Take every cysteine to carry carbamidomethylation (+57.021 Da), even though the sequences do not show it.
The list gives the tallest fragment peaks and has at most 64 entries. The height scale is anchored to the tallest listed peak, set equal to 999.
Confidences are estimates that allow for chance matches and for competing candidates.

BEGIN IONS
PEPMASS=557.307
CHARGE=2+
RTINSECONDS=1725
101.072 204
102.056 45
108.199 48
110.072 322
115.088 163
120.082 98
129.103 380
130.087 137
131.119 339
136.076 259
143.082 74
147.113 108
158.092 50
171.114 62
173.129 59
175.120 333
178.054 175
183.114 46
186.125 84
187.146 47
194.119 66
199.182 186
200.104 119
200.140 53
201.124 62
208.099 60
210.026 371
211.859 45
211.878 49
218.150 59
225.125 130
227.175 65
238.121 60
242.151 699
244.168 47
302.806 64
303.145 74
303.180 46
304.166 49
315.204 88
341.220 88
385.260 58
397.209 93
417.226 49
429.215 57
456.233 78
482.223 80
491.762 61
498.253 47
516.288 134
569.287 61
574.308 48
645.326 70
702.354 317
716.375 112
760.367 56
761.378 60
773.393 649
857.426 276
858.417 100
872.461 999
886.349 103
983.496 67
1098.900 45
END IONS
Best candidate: LQVAGEVNQR (almost certain, 99%)
Modified residues: none
Elemental formula: C46H80N16O16
Explained intensity: 43%
Residues the ladder does not order: L1-Q2, G5-E6
Fragment assignments: 872.461 y8; 242.151 b2; 773.393 y7; 175.120 y1; 702.354 y6; 101.072 imm(Q); 516.288 y4; 225.125 b2-NH3; 341.220 b3; 983.496 y9-NH3; 171.114 internal VA; 491.762 y9-H2O^2+; 158.092 y1-NH3; 417.226 y3; 303.180 y2; 102.056 imm(E)

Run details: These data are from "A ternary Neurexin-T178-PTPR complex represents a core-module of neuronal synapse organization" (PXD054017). Organisms in this study: Mus musculus and Rattus norvegicus. Proteins were cut into peptides with trypsin. The fragments were produced by HCD.